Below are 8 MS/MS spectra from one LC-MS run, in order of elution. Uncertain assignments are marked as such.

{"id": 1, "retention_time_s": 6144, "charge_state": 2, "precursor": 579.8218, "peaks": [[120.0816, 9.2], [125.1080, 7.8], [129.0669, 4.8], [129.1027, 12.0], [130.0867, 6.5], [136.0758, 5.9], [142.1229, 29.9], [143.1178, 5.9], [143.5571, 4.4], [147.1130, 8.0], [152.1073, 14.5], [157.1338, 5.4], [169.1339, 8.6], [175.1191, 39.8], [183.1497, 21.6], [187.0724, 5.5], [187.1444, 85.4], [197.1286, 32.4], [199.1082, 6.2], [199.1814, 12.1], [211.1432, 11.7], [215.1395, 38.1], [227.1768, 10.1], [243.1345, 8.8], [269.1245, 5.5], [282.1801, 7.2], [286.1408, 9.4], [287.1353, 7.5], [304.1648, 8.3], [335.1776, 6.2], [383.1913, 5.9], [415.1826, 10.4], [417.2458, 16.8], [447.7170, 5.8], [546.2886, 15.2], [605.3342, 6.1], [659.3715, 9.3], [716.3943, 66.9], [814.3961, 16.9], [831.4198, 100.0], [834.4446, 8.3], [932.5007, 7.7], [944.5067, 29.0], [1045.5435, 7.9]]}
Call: LTIN[Deamidated]GIEIER
Estimated probability: 0.99
Mods: deamidation on N4 | Mass error: -0.1 ppm | Species: Proteus mirabilis | Order not shown by the fragments: none
Ions assigned:
* 831.4198 = y7
* 187.1444 = a2
* 716.3943 = y6
* 175.1191 = y1
* 215.1395 = b2
* 197.1286 = b2-H2O
* 944.5067 = y8
* 814.3961 = y7-NH3
* 417.2458 = y3
* 546.2886 = y4
* 415.1826 = internal N[Deamidated]GIE
* 286.1408 = internal IN[Deamidated]G
* 659.3715 = y5
* 243.1345 = internal IE
* 304.1648 = y2
* 1045.5435 = y9
* 287.1353 = y2-NH3

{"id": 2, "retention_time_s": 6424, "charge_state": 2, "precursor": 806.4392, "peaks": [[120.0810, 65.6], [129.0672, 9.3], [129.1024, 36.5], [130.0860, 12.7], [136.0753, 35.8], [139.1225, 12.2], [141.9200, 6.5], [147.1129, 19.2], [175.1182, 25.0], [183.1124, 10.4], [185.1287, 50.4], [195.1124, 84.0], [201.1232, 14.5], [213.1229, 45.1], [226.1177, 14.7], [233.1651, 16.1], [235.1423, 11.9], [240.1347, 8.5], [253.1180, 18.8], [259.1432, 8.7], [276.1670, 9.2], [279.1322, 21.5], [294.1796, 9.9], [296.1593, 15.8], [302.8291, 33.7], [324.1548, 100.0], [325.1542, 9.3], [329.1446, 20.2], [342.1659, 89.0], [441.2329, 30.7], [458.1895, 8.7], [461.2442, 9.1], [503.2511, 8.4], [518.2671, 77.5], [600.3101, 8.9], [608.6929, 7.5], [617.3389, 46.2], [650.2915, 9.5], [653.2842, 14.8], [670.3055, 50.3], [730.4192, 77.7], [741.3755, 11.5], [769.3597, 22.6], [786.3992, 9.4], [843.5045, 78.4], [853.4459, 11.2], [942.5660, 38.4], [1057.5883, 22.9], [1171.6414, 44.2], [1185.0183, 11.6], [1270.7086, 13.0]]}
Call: [Delta:H(2)C(2)]-VSEVNDVILVGGQTR
Estimated probability: 0.85
Runners-up: something unlisted, probability 0.15
Mods: an acetaldehyde adduct on the N-terminus | Mass error: +0.7 ppm | Species: Proteus mirabilis | Order not shown by the fragments: V1-S2, G12-Q13
Ions assigned:
* 324.1548 = b3-H2O
* 342.1659 = b3
* 195.1124 = b2-H2O
* 843.5045 = y8
* 730.4192 = y7
* 518.2671 = y5
* 185.1287 = a2
* 670.3055 = b6
* 617.3389 = y6
* 213.1229 = b2
* 1171.6414 = y11
* 942.5660 = y9
* 441.2329 = b4
* 175.1182 = y1
* 1057.5883 = y10
* 329.1446 = internal VND
* 653.2842 = b6-NH3
* 1270.7086 = y12
* 276.1670 = y2
* 461.2442 = y4
* 600.3101 = y6-NH3
* 458.1895 = internal EVND
* 259.1432 = y2-NH3

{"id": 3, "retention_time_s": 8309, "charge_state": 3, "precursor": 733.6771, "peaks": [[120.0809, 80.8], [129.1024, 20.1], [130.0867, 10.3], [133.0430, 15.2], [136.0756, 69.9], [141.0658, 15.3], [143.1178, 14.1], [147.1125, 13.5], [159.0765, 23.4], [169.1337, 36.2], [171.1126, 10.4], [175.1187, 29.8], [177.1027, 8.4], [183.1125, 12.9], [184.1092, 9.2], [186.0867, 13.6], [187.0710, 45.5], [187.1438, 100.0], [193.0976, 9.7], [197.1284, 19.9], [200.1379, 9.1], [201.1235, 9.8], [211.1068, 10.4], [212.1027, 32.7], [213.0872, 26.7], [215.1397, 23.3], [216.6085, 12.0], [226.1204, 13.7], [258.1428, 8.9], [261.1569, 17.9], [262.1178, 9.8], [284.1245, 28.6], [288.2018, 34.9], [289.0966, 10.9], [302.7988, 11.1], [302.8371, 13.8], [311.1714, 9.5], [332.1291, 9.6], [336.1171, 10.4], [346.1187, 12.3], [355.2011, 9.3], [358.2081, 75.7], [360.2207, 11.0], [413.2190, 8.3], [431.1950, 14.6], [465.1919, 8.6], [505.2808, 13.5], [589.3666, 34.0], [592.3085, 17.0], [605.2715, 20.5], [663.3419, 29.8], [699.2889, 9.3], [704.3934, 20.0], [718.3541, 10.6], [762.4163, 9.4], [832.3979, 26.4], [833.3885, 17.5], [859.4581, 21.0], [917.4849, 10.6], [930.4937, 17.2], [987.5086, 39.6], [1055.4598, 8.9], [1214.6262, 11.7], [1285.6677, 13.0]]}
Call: GEVN[Deamidated]GYIC[Carbamidomethyl]QGFNPVASFPNK
Estimated probability: 0.80
Runners-up: GEVNGYIC[Carbamidomethyl]QGFN[Deamidated]PVASFPNK, probability 0.05; something unlisted, probability 0.15
Species: Proteus mirabilis
Ions assigned for the leading candidate:
* 120.0809 = imm. F
* 358.2081 = y3
* 136.0756 = imm. Y
* 187.0710 = b2
* 663.3419 = y6
* 159.0765 = a2
* 859.4581 = y8
* 129.1024 = y1-H2O
* 261.1569 = y2
* 592.3085 = y5
* 133.0430 = imm. C(cam)
* 147.1125 = y1
* 505.2808 = y4
* 346.1187 = internal C[Carbamidomethyl]QG
* 336.1171 = internal N[Deamidated]GY
* 130.0867 = y1-NH3
* 311.1714 = internal NPV
* 762.4163 = y7
* 258.1428 = a3

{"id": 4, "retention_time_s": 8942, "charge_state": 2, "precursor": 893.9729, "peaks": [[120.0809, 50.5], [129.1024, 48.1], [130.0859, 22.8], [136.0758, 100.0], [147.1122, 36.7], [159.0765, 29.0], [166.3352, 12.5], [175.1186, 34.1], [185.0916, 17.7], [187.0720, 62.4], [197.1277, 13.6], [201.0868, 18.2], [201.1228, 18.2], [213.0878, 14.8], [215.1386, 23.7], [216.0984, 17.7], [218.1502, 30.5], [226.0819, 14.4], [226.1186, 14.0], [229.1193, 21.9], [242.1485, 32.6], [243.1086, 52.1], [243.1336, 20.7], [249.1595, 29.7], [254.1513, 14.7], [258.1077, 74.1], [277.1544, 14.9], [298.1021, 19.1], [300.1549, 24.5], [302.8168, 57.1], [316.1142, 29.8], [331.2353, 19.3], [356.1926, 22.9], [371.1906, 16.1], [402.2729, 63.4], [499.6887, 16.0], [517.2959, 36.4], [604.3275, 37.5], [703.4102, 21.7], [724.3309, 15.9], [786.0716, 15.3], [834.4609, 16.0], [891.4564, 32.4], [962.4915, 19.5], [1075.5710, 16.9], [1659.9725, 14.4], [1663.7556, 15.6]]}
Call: GEAVNQLLAGMVSN[Deamidated]ALAK
Estimated probability: 0.99
Mods: deamidation on N14 | Mass error: +1.0 ppm | Species: Proteus mirabilis | Order not shown by the fragments: G1-E2, V4-L7, G10-M11
Ions assigned:
* 258.1077 = b3
* 402.2729 = y4
* 187.0720 = b2
* 129.1024 = y1-H2O
* 604.3275 = y6
* 147.1122 = y1
* 517.2959 = y5
* 242.1485 = internal LAG
* 891.4564 = y9
* 218.1502 = y2
* 159.0765 = a2
* 300.1549 = internal EAV
* 356.1926 = internal NQL
* 130.0859 = y1-NH3
* 703.4102 = y7
* 962.4915 = y10
* 331.2353 = y3
* 201.1228 = y2-NH3
* 1075.5710 = y11
* 371.1906 = internal N[Deamidated]ALA

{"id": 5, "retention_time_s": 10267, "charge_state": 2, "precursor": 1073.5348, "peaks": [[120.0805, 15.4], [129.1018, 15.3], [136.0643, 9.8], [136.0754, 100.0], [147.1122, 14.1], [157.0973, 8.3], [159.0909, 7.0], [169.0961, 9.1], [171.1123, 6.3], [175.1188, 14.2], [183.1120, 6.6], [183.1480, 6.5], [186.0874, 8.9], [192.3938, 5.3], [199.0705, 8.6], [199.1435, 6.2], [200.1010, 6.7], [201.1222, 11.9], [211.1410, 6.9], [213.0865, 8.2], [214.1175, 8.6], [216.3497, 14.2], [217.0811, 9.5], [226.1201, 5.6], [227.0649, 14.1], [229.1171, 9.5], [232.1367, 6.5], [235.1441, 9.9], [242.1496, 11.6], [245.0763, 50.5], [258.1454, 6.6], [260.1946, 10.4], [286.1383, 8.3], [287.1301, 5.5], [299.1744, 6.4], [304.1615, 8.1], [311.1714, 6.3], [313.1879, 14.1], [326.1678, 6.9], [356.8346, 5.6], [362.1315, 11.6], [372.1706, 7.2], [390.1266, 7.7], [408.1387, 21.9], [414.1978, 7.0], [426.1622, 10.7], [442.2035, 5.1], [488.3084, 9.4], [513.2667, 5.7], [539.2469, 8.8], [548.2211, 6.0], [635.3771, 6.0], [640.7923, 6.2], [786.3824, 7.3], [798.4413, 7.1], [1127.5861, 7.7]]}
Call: EDYVN[Deamidated]GLQVSELYFDIIK
Estimated probability: 0.80
Runners-up: something unlisted, probability 0.20
Ions assigned:
* 136.0754 = imm. Y
* 245.0763 = b2
* 408.1387 = b3
* 120.0805 = imm. F
* 129.1018 = y1-H2O
* 147.1122 = y1
* 227.0649 = b2-H2O
* 201.1222 = internal DI-CO
* 242.1496 = internal LQ
* 426.1622 = internal YFD
* 260.1946 = y2
* 229.1171 = internal DI
* 217.0811 = a2
* 488.3084 = y4
* 539.2469 = internal LYFD
* 286.1383 = internal N[Deamidated]GL
* 390.1266 = b3-H2O
* 1127.5861 = y9
* 798.4413 = y6
* 414.1978 = internal N[Deamidated]GLQ
* 171.1123 = internal GL
* 635.3771 = y5

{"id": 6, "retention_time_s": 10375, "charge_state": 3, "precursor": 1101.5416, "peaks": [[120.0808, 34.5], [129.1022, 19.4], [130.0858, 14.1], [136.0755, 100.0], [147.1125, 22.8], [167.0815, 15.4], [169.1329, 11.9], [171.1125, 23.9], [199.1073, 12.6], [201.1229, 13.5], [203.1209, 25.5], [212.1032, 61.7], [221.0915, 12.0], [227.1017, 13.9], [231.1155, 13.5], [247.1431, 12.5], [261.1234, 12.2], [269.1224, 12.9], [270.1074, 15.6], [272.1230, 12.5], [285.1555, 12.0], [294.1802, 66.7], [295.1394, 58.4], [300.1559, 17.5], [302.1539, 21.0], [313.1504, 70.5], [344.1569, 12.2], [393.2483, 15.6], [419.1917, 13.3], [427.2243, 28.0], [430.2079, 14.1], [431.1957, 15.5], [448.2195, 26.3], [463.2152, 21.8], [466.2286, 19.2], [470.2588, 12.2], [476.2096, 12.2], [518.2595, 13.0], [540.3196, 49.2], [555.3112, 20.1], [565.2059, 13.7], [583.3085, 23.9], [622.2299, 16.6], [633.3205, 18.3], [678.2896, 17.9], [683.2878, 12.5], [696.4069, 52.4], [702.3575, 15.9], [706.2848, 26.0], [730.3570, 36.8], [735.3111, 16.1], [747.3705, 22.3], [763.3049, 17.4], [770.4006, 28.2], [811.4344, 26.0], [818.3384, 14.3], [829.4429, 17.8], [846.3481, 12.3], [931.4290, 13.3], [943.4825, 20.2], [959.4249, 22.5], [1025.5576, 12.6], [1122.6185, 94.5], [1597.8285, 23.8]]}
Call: YGLEVANPVGPN[Deamidated]GC[Carbamidomethyl]YLPNTYPTLDGVFVFK
Estimated probability: 0.90
Mods: deamidation on N12 and carbamidomethylation on C14 | Mass error: +0.7 ppm | Species: Proteus mirabilis | Order not shown by the fragments: Y1-G2, L3-E4, V5-A6, P8-V9, G10-L16, P17-Y20, T22-L23, G25-V26
Ions assigned:
* 136.0755 = imm. Y
* 1122.6185 = y10
* 313.1504 = internal PNT
* 294.1802 = y2
* 295.1394 = internal PNT-H2O
* 696.4069 = y6
* 540.3196 = y4
* 120.0808 = imm. F
* 706.2848 = internal PN[Deamidated]GC[Carbamidomethyl]YL
* 811.4344 = y7
* 583.3085 = internal PTLDGV
* 1597.8285 = y14
* 147.1125 = y1
* 747.3705 = b7
* 463.2152 = b4
* 943.4825 = b9
* 129.1022 = y1-H2O
* 466.2286 = internal PVGPN[Deamidated]
* 633.3205 = b6
* 300.1559 = internal GLE
* 393.2483 = y3
* 270.1074 = internal GPN[Deamidated]
* 130.0858 = y1-NH3
* 419.1917 = internal DGVF
* 1025.5576 = y9
* 272.1230 = internal DGV
* 476.2096 = internal PNTY
* 221.0915 = b2
* 285.1555 = internal VAN

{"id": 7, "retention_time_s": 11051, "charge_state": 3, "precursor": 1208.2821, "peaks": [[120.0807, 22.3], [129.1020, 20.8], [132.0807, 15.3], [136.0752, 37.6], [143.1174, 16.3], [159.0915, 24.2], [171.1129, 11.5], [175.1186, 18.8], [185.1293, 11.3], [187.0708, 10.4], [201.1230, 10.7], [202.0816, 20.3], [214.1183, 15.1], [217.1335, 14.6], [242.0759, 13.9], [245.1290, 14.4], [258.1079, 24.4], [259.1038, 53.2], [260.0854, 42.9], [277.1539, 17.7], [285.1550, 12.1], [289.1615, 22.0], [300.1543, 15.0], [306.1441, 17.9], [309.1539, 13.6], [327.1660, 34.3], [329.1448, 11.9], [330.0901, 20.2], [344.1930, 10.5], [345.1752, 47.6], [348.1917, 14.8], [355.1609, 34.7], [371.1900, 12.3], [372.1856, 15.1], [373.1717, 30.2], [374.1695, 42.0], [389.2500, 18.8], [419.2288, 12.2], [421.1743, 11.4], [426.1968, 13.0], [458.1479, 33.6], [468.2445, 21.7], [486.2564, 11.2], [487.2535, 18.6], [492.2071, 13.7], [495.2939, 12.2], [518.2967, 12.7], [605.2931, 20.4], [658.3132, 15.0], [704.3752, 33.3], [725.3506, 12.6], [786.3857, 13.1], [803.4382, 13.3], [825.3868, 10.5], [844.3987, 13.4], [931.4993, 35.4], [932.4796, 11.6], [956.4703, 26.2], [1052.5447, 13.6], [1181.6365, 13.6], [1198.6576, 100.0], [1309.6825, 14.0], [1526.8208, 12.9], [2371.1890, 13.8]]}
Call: SN[Deamidated]GIIADAAYLYPFELGNWSLQPGIGAVWENKK
Estimated probability: 0.90
Mods: deamidation on N2 | Mass error: +2.8 ppm | Species: Proteus mirabilis | Order not shown by the fragments: S1-G3, A6-W19, S20-Q22, P23-I25, G26-A27, N31-K33
Ions assigned:
* 1198.6576 = y11
* 345.1752 = a4
* 260.0854 = b3
* 374.1695 = internal PFE
* 136.0752 = imm. Y
* 931.4993 = y8
* 355.1609 = b4-H2O
* 704.3752 = y5
* 373.1717 = b4
* 258.1079 = internal ADA
* 159.0915 = imm. W
* 120.0807 = imm. F
* 468.2445 = b5-H2O
* 129.1020 = y1-H2O
* 389.2500 = y3
* 487.2535 = internal PFEL
* 306.1441 = internal AAY
* 372.1856 = internal ENK
* 300.1543 = internal IAD
* 348.1917 = internal AYL
* 1309.6825 = y12-NH3
* 242.0759 = b3-H2O
* 1181.6365 = y11-NH3
* 803.4382 = y6
* 1526.8208 = y14
* 518.2967 = y4
* 725.3506 = b8-H2O
* 371.1900 = internal IADA
* 419.2288 = internal AAYL
* 495.2939 = internal PGIGAV
* 285.1550 = internal LGN
* 329.1448 = internal ADAA
* 421.1743 = internal DAAY
* 486.2564 = b5

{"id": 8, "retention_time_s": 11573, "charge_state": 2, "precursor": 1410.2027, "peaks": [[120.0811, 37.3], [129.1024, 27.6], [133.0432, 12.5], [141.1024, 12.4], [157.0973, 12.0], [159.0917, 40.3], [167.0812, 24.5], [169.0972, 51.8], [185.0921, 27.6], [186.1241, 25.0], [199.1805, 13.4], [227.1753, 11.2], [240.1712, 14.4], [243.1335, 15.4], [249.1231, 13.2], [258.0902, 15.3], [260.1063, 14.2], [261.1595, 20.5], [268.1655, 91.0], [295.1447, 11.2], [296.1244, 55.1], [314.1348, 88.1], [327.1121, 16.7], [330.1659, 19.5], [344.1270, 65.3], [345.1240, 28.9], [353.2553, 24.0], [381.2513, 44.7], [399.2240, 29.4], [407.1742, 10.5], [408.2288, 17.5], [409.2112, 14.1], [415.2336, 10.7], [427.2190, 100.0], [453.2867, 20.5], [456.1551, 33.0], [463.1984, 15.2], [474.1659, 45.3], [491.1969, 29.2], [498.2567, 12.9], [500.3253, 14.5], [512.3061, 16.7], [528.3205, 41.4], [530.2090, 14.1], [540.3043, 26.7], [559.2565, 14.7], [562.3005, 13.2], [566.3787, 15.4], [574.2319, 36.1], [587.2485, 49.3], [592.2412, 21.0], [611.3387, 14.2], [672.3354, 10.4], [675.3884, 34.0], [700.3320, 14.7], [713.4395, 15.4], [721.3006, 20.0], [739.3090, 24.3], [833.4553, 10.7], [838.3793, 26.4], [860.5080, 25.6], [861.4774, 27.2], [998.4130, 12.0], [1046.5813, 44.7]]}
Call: GKPAVIFFWPMDFTFVC[Carbamidomethyl]PSELIAF
Estimated probability: 0.30
Runners-up: something unlisted, probability 0.70
Ions assigned:
* 169.0972 = b2-NH3
* 1046.5813 = b9
* 159.0917 = imm. W
* 120.0811 = imm. F
* 860.5080 = b8
* 186.1241 = b2
* 453.2867 = b5
* 566.3787 = b6
* 713.4395 = b7
* 133.0432 = imm. C(cam)

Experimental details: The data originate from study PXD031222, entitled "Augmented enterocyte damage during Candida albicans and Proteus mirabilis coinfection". Species in the dataset: Candida albicans and Proteus mirabilis HI4320. The peptides come from proteins digested with trypsin. Instrument = Q Exactive HF.